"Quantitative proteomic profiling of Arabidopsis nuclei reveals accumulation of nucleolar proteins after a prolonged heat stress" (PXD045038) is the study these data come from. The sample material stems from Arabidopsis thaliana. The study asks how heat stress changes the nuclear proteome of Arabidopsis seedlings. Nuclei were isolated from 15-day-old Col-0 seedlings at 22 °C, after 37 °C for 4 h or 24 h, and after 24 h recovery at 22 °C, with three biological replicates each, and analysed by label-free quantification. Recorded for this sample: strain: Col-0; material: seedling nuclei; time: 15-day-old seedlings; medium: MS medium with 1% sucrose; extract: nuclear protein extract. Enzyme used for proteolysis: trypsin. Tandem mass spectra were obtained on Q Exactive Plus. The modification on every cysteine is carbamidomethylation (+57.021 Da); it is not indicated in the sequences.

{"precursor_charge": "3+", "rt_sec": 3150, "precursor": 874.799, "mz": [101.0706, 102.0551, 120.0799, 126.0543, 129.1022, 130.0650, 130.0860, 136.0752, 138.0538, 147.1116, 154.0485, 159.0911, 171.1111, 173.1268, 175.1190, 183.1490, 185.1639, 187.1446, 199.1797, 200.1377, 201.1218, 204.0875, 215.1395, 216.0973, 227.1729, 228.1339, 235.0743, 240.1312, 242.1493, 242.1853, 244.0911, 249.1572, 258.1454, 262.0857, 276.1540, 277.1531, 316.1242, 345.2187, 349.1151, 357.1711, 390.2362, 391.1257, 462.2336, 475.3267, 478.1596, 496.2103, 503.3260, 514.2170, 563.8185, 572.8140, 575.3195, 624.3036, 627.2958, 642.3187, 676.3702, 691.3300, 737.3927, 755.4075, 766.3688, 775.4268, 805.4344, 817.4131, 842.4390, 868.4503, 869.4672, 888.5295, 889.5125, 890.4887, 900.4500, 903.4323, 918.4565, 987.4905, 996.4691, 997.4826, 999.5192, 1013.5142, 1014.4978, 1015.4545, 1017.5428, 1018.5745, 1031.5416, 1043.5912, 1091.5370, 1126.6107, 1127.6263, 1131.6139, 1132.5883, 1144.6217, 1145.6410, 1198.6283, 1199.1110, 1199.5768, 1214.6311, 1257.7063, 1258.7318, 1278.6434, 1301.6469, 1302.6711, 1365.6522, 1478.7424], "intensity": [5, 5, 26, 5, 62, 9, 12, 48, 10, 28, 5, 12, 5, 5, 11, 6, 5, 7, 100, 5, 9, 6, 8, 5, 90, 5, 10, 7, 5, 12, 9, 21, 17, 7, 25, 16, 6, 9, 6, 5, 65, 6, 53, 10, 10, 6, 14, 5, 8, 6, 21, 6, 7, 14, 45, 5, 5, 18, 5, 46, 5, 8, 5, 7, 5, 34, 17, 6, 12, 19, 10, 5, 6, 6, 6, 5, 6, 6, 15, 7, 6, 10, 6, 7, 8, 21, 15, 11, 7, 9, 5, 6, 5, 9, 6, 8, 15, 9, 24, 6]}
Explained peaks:
| m/z | ion |
|---|---|
| 147.1116 | y1+ |
| 276.1540 | y2+ |
| 462.2336 | y3+ |
| 575.3195 | y4+ |
| 676.3702 | y5+ |
| 775.4268 | y6+ |
| 888.5295 | y7+ |
| 1017.5428 | y8+ |
| 1131.6139 | y9+ |
| 1278.6434 | y10+ |
| 1365.6522 | y11+ |
| 1478.7424 | y12+ |
| 996.4691 | y17++ |
| 1198.6283 | y20++ |
| 227.1729 | b2+ |
| 390.2362 | b3+ |
| 503.3260 | b4+ |
| 1043.5912 | b9+ |
| 1144.6217 | b10+ |
| 572.8140 | b10++ |
| 1257.7063 | b11+ |
| 129.1022 | y1-H2O+ |
| 130.0860 | y1-NH3+ |
| 258.1454 | y2-H2O+ |
| 130.0650 | y2-NH3++ |
| 1214.6311 | y10-CH4SO+ |
| 987.4905 | y17-H2O++ |
| 1126.6107 | b10-H2O+ |
| 1127.6263 | b10-NH3+ |
| 563.8185 | b10-H2O++ |
| 737.3927 | b13-H2O++ |
| 199.1797 | a2+ |
| 475.3267 | a4+ |
| 173.1268 | internal-LS-CO |
| 187.1446 | internal-TL-CO |
| 201.1218 | internal-LS |
| 215.1395 | internal-TL |
| 216.0973 | internal-NT |
| 235.0743 | internal-SM(ox) |
| 242.1853 | internal-IK |
| 244.0911 | internal-NE |
| 249.1572 | internal-LY-CO |
| 262.0857 | internal-M(ox)N |
| 277.1531 | internal-LY |
| 316.1242 | internal-SNN |
| 349.1151 | internal-SM(ox)N |
| 391.1257 | internal-M(ox)NE |
| 478.1596 | internal-SM(ox)NE |
| 102.0551 | imm E |
| 136.0752 | imm Y |
| 159.0911 | imm W |
Proposed peptide: ILYIKPSNNTLSM(ox)NEIVTLWEK - 0.99
Formula: C119H192N28O36S; Calculated monoisotopic mass: 2621.3775 Da; Cleavages seen: 17 of 21; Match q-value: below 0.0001; Precursor neutral mass: 2621.375 Da; Residues the ladder does not order: P6-N9